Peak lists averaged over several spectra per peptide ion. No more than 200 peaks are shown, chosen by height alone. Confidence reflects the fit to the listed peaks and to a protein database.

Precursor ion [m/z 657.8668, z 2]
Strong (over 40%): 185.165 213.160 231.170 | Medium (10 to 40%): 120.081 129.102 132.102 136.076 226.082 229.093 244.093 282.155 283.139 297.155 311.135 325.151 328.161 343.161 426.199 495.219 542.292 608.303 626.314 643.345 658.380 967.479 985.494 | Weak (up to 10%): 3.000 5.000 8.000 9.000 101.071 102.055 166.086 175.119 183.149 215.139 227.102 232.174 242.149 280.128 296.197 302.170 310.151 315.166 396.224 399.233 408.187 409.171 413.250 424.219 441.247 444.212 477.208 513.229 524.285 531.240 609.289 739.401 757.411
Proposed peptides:
1) ENVTSIIGNGVVL [99%]
PTMs: none
Chemical formula: C57H99N15O20
Calculated monoisotopic mass: 1313.7191 Da
Intensity explained: 49%
Protein: Adenylosuccinate synthetase (purA, P0A7D4)
Taxon: Escherichia coli
Residues the ladder does not order: E1-N2, G8-G10
Ions assigned: {"102.055": "a1", "132.102": "y1", "213.160": "y2-H2O", "226.082": "b2-H2O", "229.093": "internal GNG", "231.170": "y2", "232.174": "y2 13C", "244.093": "b2", "302.170": "internal TSI", "315.166": "a3", "325.151": "b3-H2O", "328.161": "internal GNGV", "343.161": "b3", "426.199": "b4-H2O", "444.212": "b4", "513.229": "b5-H2O", "531.240": "b5", "626.314": "b6-H2O", "739.401": "b7-H2O", "757.411": "b7", "967.479": "b10-H2O", "985.494": "b10"}

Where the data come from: Biological source: Escherichia coli. Frag. method: HCD.